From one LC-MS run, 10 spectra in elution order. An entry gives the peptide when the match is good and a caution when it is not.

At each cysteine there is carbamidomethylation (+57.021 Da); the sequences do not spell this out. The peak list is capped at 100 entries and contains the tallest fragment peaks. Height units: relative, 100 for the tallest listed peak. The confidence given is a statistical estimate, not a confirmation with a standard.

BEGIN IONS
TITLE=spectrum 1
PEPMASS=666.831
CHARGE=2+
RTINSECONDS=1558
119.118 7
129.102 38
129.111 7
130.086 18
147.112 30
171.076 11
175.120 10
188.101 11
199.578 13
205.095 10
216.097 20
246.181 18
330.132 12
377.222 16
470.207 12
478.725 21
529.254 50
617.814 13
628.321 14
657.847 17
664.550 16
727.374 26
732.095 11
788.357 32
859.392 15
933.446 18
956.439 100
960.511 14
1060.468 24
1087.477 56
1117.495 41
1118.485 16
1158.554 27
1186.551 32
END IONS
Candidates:
- VLRGDADNDMVK [0.90]
What each peak is:
956.44 b9
1087.48 b10
129.10 y1-H2O
1186.55 b11
147.11 y1
1158.55 a11
727.37 b7
478.73 b9^2
246.18 y2
130.09 y1-NH3
377.22 y3
470.21 b9-NH3^2

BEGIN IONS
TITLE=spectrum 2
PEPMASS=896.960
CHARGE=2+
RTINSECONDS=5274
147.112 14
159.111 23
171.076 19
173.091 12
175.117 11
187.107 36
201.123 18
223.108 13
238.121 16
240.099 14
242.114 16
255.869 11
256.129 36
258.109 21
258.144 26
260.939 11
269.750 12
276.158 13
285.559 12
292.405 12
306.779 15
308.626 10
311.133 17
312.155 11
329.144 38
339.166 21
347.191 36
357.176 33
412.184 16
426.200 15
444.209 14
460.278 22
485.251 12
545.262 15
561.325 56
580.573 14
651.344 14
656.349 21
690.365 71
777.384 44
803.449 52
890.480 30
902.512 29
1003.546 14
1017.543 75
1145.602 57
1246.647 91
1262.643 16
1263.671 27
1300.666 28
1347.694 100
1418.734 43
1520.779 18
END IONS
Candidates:
- VSSTATTQDVIETLAEK [0.99]
What each peak is:
1347.69 y12
1246.65 y11
1017.54 y9
690.37 y6
1145.60 y10
561.33 y5
803.45 y7
1418.73 y13
347.19 y3
187.11 b2
256.13 b3-H2O
357.18 b4-H2O
902.51 y8
258.14 y2-H2O
159.11 a2
460.28 y4
147.11 y1
444.21 internal TQDV
173.09 internal TA

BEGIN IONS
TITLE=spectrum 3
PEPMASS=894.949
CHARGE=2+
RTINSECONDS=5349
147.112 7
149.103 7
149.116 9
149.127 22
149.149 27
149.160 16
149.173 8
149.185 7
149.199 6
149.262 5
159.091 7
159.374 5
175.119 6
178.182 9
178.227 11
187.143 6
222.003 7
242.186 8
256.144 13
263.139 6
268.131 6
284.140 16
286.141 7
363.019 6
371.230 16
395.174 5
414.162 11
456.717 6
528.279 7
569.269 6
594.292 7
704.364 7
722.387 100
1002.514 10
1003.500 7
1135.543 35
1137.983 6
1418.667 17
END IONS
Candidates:
- LKEPWPNSDPPFSFK [0.90]
What each peak is:
722.39 y6
1135.54 y10
1418.67 y12
284.14 internal PW
371.23 b3
256.14 internal PW-CO
414.16 internal PNSD
242.19 b2
159.09 imm(W)
704.36 y6-H2O
528.28 y4
147.11 y1

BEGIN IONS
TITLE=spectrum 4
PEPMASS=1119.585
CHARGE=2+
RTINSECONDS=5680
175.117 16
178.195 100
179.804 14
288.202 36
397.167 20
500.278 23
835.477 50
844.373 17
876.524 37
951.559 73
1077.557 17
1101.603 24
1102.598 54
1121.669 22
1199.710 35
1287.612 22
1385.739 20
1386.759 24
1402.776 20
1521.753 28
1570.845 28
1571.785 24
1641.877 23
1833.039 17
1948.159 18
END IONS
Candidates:
- MQHSLAGQTYAVPLIQPDLR [0.90]
What each peak is:
951.56 y8
288.20 y2
1570.85 y14
500.28 y4
1641.88 y15
1287.61 b12
1121.67 y10
397.17 b3
175.12 y1

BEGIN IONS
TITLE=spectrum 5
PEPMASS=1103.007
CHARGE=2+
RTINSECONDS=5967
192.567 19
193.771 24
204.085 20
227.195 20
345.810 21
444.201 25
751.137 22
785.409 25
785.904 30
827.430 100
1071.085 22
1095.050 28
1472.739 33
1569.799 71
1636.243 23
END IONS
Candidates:
- MQCESPPVYSGYYLLGQGR [0.60]
What each peak is:
1569.80 y14
1472.74 y13
785.90 y14^2 iso1
785.41 y14^2

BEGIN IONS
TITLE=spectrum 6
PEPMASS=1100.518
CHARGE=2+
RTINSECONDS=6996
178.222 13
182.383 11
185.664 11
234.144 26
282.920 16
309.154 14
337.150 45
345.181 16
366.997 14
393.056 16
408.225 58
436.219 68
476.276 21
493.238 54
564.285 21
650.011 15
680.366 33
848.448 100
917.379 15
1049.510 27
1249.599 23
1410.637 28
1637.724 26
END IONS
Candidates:
- [Gln->pyro-Glu]-QPAGVGAGGLCAESNPAGFLESK [0.90]
What each peak is:
848.45 y8
436.22 b5
408.23 a5
493.24 b6
337.15 b4
680.37 y6
1049.51 y10
234.14 y2
1249.60 y12
476.28 y4
564.29 b7
345.18 y3-H2O
309.15 a4

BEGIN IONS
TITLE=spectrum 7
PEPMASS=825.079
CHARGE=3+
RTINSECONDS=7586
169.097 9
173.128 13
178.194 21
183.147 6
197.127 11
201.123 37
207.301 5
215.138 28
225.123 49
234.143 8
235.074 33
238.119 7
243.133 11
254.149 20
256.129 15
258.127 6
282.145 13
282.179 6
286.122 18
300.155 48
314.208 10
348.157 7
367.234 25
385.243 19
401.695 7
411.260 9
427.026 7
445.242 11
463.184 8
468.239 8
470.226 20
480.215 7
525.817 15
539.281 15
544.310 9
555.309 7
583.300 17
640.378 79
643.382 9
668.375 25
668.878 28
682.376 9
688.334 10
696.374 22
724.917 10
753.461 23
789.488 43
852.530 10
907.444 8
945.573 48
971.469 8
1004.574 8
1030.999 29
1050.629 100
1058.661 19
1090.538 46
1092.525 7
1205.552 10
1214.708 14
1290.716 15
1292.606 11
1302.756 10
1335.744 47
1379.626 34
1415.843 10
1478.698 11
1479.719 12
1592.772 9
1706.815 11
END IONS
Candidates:
- ELGIPASVDLVSSDPSHMVASFSK [0.99]
What each peak is:
225.12 b2-H2O
300.16 b3
1090.54 y10
1379.63 y13
1031.00 y20^2
215.14 a2
668.38 b7
470.23 internal PASVD
256.13 internal PAS
539.28 y5
282.15 b3-H2O
1478.70 y14
1706.82 y16
1292.61 y12
243.13 b2
1205.55 y11
468.24 y4
234.14 y2
238.12 internal PAS-H2O
282.18 internal IPA
Further peaks fit a co-eluting peptide: TVIPGMPTVIPPGLTR [z=2] - b2 201.12, b3 314.21, b4 411.26, y6 640.38, b7 696.37, y7 753.46, y8 852.53, y10 1050.63, y13 1335.74

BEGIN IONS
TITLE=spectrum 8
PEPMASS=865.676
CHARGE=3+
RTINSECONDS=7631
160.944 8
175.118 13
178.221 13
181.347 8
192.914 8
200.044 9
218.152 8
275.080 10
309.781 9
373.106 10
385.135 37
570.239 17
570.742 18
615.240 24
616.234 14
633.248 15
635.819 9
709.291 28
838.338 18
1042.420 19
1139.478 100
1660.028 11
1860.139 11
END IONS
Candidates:
- [Gln->pyro-Glu]-QTGDFTFECNCLPGFEGSTCER [0.90]
What each peak is:
1139.48 y10
385.14 b4
709.29 y6
615.24 b6-H2O
1042.42 y9
570.74 y10^2 iso1
838.34 y7
570.24 y10^2
633.25 b6
175.12 y1
275.08 internal CN

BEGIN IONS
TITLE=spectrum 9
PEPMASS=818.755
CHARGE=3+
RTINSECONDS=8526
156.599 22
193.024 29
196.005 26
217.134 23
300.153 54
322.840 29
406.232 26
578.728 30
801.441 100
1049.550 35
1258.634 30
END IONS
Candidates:
- ALDLPSSGEGLAFFTFPNIASATK [0.60]
What each peak is:
801.44 y8
300.15 b3
1049.55 y10
1258.63 b13
406.23 y4

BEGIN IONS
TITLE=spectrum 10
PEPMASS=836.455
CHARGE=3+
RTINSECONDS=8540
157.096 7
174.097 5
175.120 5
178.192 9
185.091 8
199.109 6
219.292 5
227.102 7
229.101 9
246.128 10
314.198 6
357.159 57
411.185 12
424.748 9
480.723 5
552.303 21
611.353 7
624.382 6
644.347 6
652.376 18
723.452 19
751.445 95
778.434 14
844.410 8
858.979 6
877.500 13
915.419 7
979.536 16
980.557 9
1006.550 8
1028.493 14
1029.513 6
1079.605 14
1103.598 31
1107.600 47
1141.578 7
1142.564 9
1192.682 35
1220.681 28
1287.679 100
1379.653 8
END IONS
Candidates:
- DRIPGIVPMQIPSPEVFEELIK [0.90]
What each peak is:
1287.68 y11
751.45 b7
357.16 internal PMQ
1107.60 b10
1192.68 a11
1103.60 y9
1220.68 b11
552.30 y9^2
723.45 a7
652.38 b6
979.54 b9
778.43 y6
1079.61 a10
877.50 y7
411.19 internal PSPE
229.10 internal PM
424.75 b8^2
185.09 internal PS
1006.55 y8
157.10 internal PS-CO
227.10 internal PE
199.11 internal PE-CO
624.38 a6
644.35 y11^2

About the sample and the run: The sample under study is from Homo sapiens. Sample details: material: retinal pigment epithelium, organelle-enriched fraction; clinical group: no AMD (Minnesota Grading System stage 1). Proteins were cut into peptides with trypsin. For these measurements the instrument was Orbitrap Fusion Lumos.